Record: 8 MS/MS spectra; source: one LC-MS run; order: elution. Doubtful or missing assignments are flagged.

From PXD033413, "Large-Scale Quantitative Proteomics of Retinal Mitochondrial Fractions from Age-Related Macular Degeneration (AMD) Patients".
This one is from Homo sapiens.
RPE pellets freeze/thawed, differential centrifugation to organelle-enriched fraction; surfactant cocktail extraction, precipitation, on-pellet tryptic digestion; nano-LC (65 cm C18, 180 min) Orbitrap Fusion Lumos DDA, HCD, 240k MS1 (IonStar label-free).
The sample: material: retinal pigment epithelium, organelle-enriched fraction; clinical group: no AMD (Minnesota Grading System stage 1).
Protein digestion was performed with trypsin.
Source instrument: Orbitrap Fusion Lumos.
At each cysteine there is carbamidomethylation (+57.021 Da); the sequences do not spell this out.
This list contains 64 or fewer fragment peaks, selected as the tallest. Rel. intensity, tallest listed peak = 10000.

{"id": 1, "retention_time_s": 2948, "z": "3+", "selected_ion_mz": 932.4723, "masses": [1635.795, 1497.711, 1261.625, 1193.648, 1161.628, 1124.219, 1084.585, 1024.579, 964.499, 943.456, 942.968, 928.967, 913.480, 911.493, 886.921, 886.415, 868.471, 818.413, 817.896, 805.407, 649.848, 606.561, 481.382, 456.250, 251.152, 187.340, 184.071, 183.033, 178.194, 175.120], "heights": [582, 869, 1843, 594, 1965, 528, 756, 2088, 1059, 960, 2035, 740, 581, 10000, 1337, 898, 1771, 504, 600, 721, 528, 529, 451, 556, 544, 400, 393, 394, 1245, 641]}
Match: GCGPEKDHVYLQLHHLPPEQLATR (about even)
What each peak is: [(175.120, "y1"), (911.493, "y8"), (456.250, "y8(2+)"), (1024.579, "y9"), (1161.628, "y10"), (649.848, "y11(2+)"), (1497.711, "b13"), (817.896, "b14(2+)"), (886.415, "b15(2+)"), (942.968, "b16(2+)"), (251.152, "internal LH"), (886.921, "b15(2+) 13C")]

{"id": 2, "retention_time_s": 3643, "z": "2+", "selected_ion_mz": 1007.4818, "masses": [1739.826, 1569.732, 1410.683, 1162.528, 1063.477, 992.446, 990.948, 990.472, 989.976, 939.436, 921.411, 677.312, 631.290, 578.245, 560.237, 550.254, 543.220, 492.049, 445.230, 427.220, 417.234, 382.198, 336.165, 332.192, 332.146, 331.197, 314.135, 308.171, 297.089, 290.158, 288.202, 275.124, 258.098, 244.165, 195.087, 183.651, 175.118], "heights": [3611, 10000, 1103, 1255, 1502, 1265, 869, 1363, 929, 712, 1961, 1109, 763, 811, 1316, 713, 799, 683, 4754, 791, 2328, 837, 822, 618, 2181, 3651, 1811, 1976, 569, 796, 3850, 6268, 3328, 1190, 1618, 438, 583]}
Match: HHGIPFYVAAPSSSCDLR (highly likely)
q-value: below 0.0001 | Order not shown by the fragments: P5-V8, P11-D16
What each peak is: [(175.118, "y1"), (288.202, "y2"), (921.411, "y8"), (992.446, "y9"), (1063.477, "y10"), (1569.732, "y14"), (1739.826, "y16"), (275.124, "b2"), (332.146, "b3"), (445.230, "b4"), (314.135, "b3-H2O"), (427.220, "b4-H2O"), (417.234, "a4"), (195.087, "internal HG"), (308.171, "internal HGI")]

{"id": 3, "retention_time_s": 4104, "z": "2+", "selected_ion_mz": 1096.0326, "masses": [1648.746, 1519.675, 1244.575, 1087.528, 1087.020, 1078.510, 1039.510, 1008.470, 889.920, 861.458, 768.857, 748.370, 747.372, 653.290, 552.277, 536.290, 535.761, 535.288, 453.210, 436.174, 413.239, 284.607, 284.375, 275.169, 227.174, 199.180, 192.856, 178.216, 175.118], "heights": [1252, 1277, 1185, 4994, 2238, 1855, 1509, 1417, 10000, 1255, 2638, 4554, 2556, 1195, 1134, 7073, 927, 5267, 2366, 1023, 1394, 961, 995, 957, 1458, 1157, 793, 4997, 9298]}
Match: ILADLEEENRNLQAEYDR (highly likely)
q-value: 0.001 | Order not shown by the fragments: A3-D4, L5-E6, E7-R10, N11-Q13, A14-E15, Y16-D17
What each peak is: [(175.118, "y1"), (453.210, "y3"), (653.290, "y5"), (1008.470, "y8"), (768.857, "y12(2+)"), (889.920, "y14(2+)"), (227.174, "b2"), (413.239, "b4"), (1519.675, "y12-NH3"), (199.180, "a2"), (1087.020, "precursor-H2O(2+)"), (1087.528, "precursor-NH3(2+)")]

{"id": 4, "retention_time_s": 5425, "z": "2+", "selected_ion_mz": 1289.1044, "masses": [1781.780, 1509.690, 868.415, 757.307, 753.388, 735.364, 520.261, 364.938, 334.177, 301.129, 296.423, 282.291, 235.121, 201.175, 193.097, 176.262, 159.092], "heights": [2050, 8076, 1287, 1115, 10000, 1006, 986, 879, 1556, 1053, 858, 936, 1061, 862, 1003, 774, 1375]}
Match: GYIWNYGTLPQTWEDPHEKDK (highly likely)
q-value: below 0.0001 | Order not shown by the fragments: G1-I3, N5-L9, P10-E14, P16-K21
What each peak is: [(753.388, "y6"), (868.415, "y7"), (1509.690, "y12"), (334.177, "b3"), (520.261, "b4"), (193.097, "a2"), (235.121, "internal PH"), (301.129, "internal WN"), (159.092, "imm W")]

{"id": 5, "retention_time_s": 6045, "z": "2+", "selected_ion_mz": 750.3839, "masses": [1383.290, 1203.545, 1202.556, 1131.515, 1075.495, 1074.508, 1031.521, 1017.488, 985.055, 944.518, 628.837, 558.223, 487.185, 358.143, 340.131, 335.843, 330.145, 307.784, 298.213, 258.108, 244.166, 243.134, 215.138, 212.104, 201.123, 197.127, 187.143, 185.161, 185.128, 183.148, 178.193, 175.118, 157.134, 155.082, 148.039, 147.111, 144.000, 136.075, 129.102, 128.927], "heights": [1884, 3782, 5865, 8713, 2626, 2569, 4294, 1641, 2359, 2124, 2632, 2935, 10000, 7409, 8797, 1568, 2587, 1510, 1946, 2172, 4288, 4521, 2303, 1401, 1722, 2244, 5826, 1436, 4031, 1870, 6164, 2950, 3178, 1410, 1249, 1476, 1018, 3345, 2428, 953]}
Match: ALLAGGGFSTWTYR (highly likely)
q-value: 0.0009 | Order not shown by the fragments: A1-L2, G7-Y13
What each peak is: [(175.118, "y1"), (1017.488, "y8"), (1074.508, "y9"), (1131.515, "y10"), (1202.556, "y11"), (185.128, "b2"), (298.213, "b3"), (157.134, "a2"), (136.075, "imm Y")]

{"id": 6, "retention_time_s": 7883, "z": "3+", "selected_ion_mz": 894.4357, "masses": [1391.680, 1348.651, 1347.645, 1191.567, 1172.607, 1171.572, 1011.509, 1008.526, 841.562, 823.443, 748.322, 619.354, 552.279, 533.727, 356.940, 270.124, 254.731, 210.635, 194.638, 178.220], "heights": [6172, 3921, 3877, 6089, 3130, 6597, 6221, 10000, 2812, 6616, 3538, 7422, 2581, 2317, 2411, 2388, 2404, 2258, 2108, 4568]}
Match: AMRPQPEYFAVGYYGQGFPSFLR (highly likely)
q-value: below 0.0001 | Order not shown by the fragments: A1-A10, G15-Q16, G17-F18, P19-R23
What each peak is: [(619.354, "y5"), (823.443, "y7"), (1008.526, "y9"), (1171.572, "y10"), (1391.680, "y12"), (1191.567, "b10"), (1347.645, "b12"), (1348.651, "b12 13C")]

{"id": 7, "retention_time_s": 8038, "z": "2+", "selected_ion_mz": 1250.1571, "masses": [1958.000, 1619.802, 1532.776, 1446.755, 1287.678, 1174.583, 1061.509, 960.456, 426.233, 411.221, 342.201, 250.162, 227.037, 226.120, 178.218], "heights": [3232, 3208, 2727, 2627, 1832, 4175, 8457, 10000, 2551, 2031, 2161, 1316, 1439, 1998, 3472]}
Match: LDIISPQLSSASLLTPQSAECLR (highly likely)
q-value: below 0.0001 | Order not shown by the fragments: L1-I3, I4-S5, P6-L8, S10-S12, P16-R23
What each peak is: [(960.456, "y8"), (1061.509, "y9"), (1174.583, "y10"), (1287.678, "y11"), (1532.776, "y14"), (1619.802, "y15"), (1958.000, "y18"), (342.201, "b3"), (226.120, "internal PQ"), (426.233, "internal ISPQ")]

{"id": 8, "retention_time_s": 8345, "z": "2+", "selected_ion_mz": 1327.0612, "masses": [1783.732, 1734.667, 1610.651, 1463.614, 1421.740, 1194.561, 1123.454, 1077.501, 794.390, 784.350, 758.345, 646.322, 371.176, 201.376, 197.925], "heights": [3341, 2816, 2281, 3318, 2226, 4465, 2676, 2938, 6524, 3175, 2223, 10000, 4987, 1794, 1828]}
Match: CPINCLLGDFGPWSDCDPCIEK (highly likely)
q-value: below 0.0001 | Order not shown by the fragments: C1-I3, N4-L6, L7-D9, G11-W13, S14-D17, P18-K22
What each peak is: [(646.322, "y5"), (1123.454, "y9"), (1463.614, "y12"), (1610.651, "y13"), (371.176, "b3"), (758.345, "b6")]